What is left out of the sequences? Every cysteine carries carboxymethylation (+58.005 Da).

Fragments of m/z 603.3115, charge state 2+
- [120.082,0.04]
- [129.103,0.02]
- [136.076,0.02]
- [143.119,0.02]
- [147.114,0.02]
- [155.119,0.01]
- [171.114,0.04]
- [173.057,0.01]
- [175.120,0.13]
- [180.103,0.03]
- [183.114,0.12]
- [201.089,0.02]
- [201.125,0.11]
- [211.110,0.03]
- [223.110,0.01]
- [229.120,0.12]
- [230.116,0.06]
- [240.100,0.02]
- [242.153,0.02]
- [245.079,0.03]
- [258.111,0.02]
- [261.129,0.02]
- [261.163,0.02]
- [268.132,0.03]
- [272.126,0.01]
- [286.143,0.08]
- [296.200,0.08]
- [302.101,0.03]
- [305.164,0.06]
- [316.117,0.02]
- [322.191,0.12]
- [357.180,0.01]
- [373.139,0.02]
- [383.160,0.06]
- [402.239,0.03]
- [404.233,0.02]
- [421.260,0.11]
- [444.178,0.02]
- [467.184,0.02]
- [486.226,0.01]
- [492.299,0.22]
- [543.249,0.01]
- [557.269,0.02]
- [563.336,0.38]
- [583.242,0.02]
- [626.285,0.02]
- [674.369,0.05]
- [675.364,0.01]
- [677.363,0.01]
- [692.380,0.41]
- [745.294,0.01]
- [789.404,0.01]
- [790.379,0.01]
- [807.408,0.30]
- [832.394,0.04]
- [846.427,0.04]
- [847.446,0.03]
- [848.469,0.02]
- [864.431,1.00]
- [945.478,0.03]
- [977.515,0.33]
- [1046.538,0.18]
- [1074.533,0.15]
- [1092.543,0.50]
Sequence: IS(+27.99)LGDEAAVFR (75%); or (+27.99)-ISLGDEAAVFR (15%)
Localization is not certain.
Measured neutral mass: 1204.608 Da
Peaks accounted for (top candidate):
120.082 imm(F)
143.119 LG-CO internal
171.114 LG internal
173.057 GD internal
175.120 y1
201.089 EA internal
201.125 a2
211.110 b2-H2O
229.120 b2
242.153 AAV internal
245.079 DE internal
268.132 S(+27.99)LG-H2O internal
272.126 EAA internal
286.143 S(+27.99)LG internal
302.101 GDE internal
305.164 y2-NH3
316.117 DEA internal
322.191 y2
373.139 GDEA internal
404.233 y3-NH3
421.260 y3
492.299 y4
563.336 y5
674.369 y6-H2O
692.380 y6
789.404 y7-H2O
790.379 y7-NH3
807.408 y7
846.427 y8-H2O
864.431 y8
977.515 y9
1074.533 y10-H2O
1092.543 y10

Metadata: Sample source (organism): Sus scrofa. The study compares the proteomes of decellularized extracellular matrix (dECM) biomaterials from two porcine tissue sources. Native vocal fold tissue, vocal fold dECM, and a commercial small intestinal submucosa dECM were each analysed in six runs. Peptides were produced with trypsin as the protease. These spectra were measured on Orbitrap Fusion.